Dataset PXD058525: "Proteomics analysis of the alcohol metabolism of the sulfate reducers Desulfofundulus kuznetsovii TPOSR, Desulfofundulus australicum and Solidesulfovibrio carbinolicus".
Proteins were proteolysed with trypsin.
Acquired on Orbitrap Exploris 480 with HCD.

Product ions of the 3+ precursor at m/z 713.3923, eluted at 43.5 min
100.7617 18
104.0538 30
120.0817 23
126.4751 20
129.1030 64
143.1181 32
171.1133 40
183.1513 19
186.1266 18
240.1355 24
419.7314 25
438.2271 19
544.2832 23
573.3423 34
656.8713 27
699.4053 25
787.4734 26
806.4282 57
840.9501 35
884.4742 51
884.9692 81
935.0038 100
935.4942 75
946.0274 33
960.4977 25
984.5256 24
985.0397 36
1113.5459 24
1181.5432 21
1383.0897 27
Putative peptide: VAVTGVTASPGLFETIEVLGR and a sodium ion in place of a proton (+21.982 Da), position not fixed by the fragments
Assignment confidence: possible
Measured neutral mass: 2137.155 Da
Fragment assignments:
y18++: 935.0038
y17++ 13C: 884.9692
y15++: 806.4282
y17++: 884.4742
b2: 171.1133
y5: 573.3423
a2: 143.1181
y7: 787.4734
b8: 699.4053
y19++: 984.5256
imm(F): 120.0817